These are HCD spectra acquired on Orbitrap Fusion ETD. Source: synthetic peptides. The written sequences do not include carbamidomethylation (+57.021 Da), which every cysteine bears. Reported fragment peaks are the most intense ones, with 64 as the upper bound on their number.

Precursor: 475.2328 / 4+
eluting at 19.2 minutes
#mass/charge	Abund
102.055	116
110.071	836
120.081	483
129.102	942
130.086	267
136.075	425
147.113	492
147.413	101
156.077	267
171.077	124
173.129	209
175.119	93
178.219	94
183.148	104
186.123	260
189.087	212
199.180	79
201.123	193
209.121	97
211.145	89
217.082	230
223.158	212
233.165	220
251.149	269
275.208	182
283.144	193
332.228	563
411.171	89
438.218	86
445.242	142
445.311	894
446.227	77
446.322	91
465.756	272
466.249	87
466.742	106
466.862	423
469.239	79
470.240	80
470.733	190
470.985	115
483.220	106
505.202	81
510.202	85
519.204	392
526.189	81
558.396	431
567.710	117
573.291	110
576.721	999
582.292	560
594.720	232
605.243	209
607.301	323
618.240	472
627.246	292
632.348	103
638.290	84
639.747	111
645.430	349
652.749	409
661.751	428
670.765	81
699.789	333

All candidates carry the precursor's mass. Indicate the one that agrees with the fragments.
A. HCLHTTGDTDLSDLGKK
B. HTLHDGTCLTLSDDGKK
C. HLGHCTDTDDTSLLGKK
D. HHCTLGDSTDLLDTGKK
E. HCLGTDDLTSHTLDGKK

HLGHCTDTDDTSLLGKK (C). Count the b and y ions that match: 6 for A, 4 for B, 13 for C, 6 for D and 4 for E.

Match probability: 0.99
Identified fragments:
y1	147.113
y2	275.208
y3	332.228
y4	445.311
y4^2	223.158
y5	558.396
y6	645.430
b2	251.149
b7^2	411.171
b9^2	519.204
b10^2	576.721
b11^2	627.246
b12^2	670.765
y1-H2O	129.102
y1-NH3	130.086
b9-H2O^2	510.202
b10-H2O^2	567.710
b11-H2O^2	618.240
b12-H2O^2	661.751
prec-H2O^4	470.733
int TS-H2O	171.077
int SL-CO	173.129
int GK	186.123
int TS	189.087
int SL	201.123
int TD	217.082
imm. H	110.071
y4+i	446.322
prec-H2O^4+i	470.985